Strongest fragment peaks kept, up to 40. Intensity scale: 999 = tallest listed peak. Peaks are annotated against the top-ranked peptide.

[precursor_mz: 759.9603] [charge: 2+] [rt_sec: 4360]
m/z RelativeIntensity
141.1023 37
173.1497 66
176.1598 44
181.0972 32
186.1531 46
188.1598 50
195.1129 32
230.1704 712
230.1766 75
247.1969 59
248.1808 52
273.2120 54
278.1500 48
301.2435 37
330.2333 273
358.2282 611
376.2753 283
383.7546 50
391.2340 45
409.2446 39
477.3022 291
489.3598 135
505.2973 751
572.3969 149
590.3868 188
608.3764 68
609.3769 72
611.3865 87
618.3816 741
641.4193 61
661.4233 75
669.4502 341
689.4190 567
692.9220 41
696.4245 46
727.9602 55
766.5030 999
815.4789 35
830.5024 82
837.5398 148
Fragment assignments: 376.2753 (y_1 +K[+229.1629]), 489.3598 (y_2 +L), 830.5024 (y_5 +PPM[+15.9949]), 358.2282 (b_1 +[+229.1629]-Q), 505.2973 (b_2 +F), 618.3816 (b_3 +L), 689.4190 (b_4 +A), 572.3969 (y_3-CH4SO), 669.4502 (y_4-CH4SO), 766.5030 (y_5-CH4SO), 837.5398 (y_6-CH4SO), 330.2333 (a_1), 477.3022 (a_2), 590.3868 (a_3), 661.4233 (a_4), 727.9602 (parent-CH4SO++), 195.1129 (internal-PP), 230.1704 (intact tag)
Best hit: [+229.1629]-QFLAPPM[+15.9949]LK[+229.1629] (confidence 0.99)
PTMs: a TMT 6/10/11-plex tag on the N-terminus, oxidation on M7 and a TMT 6/10/11-plex tag on K9
Formula: C66[13C]8H121N13[15N]2O16S
Explained intensity: 85%
Backbone bonds with an ion: 6 of 8
Protein match: SH3 and multiple ankyrin repeat domains protein 2 (Shank2, Q80Z38)
Location: 490-498
Organism: Mus musculus

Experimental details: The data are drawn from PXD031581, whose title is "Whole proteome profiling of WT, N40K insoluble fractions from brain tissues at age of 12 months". The sample material stems from Mus musculus. Experimental condition: run type: fraction series; material: hippocampus; time: 12 months of age; extract: RIPA-insoluble fraction (8 M urea, 2% SDS); tmt mix: wild type and N40K transgenic; fraction: 33. The digest was prepared with trypsin. Note that the data were acquired on Q Exactive HF with HCD fragmentation.